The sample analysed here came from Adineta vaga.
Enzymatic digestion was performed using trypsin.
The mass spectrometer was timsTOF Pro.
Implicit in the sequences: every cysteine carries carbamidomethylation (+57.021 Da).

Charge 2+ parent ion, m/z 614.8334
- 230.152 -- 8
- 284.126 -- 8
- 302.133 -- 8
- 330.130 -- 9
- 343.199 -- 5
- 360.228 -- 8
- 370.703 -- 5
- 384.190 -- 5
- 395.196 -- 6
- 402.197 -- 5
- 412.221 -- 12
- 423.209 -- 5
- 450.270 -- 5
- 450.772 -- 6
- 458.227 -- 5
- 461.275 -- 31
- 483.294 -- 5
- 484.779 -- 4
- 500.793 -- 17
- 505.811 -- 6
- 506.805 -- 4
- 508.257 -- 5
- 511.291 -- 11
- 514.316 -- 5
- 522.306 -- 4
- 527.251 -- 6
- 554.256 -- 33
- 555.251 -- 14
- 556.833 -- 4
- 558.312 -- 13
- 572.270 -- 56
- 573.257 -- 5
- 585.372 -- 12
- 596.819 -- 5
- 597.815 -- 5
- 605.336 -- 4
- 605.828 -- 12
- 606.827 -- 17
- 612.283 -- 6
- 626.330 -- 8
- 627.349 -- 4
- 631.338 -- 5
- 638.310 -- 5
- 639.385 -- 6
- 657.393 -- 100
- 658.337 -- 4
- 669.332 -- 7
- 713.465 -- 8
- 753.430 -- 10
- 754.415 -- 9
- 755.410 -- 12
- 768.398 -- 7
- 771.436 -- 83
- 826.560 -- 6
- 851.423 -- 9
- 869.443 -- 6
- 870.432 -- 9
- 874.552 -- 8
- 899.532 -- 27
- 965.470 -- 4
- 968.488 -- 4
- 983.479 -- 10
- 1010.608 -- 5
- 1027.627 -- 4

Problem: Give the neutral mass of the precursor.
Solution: 1227.652 Da, obtained as 2 × (m/z − 1.00728).

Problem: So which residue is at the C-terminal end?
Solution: K (lysine).

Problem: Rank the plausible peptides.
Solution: (ac)-ADTKNPVTNVK
ID confidence: 0.99
Also possible: -

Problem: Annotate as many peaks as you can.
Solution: internal TK (230.152); a3 (302.133); b3 (330.130); y3-NH3 (343.199); y3 (360.228); internal NPVT (412.221); y8 2+ (450.270); b4 (458.227); y4 (461.275); y9 2+ (500.793); internal PVTNV (511.291); b5-H2O (554.256); b5-NH3 (555.251); y10 2+ (558.312); b5 (572.270); parent-H2O 2+ (605.828); y6-H2O (639.385); y6 (657.393); b6 (669.332); y7-H2O (753.430); y7-NH3 (754.415); b7 (768.398); y7 (771.436); b8-H2O (851.423); b8 (869.443); y8 (899.532); b9-H2O (965.470); b9 (983.479)